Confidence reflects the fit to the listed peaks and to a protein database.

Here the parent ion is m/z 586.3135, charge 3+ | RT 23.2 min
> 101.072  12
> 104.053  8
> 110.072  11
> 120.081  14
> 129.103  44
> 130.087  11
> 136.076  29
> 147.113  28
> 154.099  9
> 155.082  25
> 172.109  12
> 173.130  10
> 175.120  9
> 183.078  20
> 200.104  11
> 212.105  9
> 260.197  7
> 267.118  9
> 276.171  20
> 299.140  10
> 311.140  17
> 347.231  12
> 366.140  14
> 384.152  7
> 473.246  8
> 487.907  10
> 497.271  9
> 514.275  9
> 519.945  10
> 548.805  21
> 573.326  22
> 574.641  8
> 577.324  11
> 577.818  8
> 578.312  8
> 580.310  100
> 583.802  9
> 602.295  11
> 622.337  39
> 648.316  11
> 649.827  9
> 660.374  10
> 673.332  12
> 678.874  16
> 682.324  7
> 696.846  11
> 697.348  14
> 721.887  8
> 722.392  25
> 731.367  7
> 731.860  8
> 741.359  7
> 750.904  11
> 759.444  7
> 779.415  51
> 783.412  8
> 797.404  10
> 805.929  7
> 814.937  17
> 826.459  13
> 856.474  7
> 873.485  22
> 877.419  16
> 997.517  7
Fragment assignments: 147.113 y1 +K, 260.197 y2 +L, 347.231 y3 +S, 573.326 y5 +PE, 997.517 y8 +MRH, 548.805 y9 2+ +V, 622.337 y10 2+ +F, 678.874 y11 2+ +L, 722.392 y12 2+ +S, 750.904 y13 2+ +G, 779.415 y14 2+ +G, 519.945 y14 3+, 814.937 y15 2+ +A, 200.104 b2 +QA, 129.103 y1-H2O, 130.087 y1-NH3, 805.929 y15-H2O 2+, 183.078 b2-NH3, 384.152 b5-NH3, 583.802 b11-H2O 2+, 696.846 b13-H2O 2+, 697.348 b13-NH3 2+, 797.404 b15-NH3 2+, 101.072 a1, 172.109 a2, 580.310 precursor-H2O 3+, 104.053 imm. M, 110.072 imm. H, 120.081 imm. F
Sequence: QAGGSLFVMRHPESLK (confidence 99%)
Error: +5.5 ppm | Share of listed intensity explained: 59% | Bonds covered: 12 of 15 | Order taken from the database: M9-H11, P12-E13

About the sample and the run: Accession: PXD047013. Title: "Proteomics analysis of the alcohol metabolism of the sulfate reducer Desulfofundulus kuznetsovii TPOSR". The sample was sourced from Desulfofundulus sp. TPOSR. Recorded for this sample: strain: TPOSR (DSM 110707); genome: GCF_011393055.1; material: cells; treatment: lactate (20 mM) as electron donor; time: mid-exponential phase. Proteolytic enzyme: trypsin. Instrument and fragmentation method: Orbitrap Exploris 480, HCD.